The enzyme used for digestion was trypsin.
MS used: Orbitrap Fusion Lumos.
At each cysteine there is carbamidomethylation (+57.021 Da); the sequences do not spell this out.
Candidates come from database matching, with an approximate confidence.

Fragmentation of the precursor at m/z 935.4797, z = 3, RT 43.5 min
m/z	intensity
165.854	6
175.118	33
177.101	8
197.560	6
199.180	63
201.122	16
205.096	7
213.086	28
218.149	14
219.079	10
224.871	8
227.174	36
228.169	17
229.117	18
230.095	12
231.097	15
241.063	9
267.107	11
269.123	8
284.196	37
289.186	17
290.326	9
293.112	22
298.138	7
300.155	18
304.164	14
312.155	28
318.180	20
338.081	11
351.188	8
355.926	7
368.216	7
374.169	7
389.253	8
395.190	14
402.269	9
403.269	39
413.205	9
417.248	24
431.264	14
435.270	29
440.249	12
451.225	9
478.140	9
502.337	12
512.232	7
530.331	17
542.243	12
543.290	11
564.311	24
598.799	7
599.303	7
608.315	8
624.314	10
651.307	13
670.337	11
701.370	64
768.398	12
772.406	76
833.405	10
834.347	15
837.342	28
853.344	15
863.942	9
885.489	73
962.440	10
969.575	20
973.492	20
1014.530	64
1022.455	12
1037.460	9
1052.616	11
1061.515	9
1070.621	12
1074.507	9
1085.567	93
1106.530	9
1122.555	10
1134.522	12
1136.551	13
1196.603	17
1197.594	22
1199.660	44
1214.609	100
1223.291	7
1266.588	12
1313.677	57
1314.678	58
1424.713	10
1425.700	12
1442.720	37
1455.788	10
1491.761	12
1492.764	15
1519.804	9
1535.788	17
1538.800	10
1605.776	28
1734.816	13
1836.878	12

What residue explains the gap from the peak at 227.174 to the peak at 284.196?
The peaks are 57.022 apart, matching glycine (G) with residue mass 57.021.

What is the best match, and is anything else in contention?
LLGFVKPN[Deamidated]VTEYEVEAELAHEFIR
Confidence in the match: 0.90

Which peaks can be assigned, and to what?
1214.609 [y10]; 1085.567 [y9]; 772.406 [y6]; 885.489 [y7]; 701.370 [y5]; 1014.530 [y8]; 199.180 [a2]; 1314.678 [y11 M+1]; 1313.677 [y11]; 1199.660 [b11]; 403.269 [a4]; 284.196 [b3]; 1442.720 [y12]; 227.174 [b2]; 175.118 [y1]; 435.270 [y3]; 1605.776 [y13]; 312.155 [int. PN[Deamidated]V]; 213.086 [int. PN[Deamidated]]; 417.248 [int. LGFV]; 564.311 [y4]; 293.112 [int. EY]; 318.180 [int. LGF]; 969.575 [b9]; 300.155 [int. VEA]; 229.117 [int. EV]; 1196.603 [y10-H2O]; 228.169 [int. VK]; 530.331 [b5]; 201.122 [int. VT]; 231.097 [int. TE]; 1492.764 [b13 M+1]; 304.164 [int. GFV]; 431.264 [b4]; 1734.816 [y14]; 440.249 [int. VKPN[Deamidated]]; 1070.621 [b10]; 542.243 [int. PN[Deamidated]VTE]; 502.337 [a5]; 1425.700 [y12-NH3]; 1491.761 [b13]; 267.107 [int. HE]; 543.290 [y9++]; 1052.616 [b10-H2O]; 1424.713 [y12-H2O]; 451.225 [int. ELAH]; 177.101 [int. GF-CO]; 351.188 [y5++]; 599.303 [y10-H2O++ M+1]; 205.096 [int. GF]; 598.799 [y10-H2O++]

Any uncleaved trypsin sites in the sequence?
Zero.

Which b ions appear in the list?
b2, b3, b4, b5, b9, b10, b11 and b13.

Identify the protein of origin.
Xaa-Pro aminopeptidase (Fjoh_0688, A5FM47), residues 201 to 224.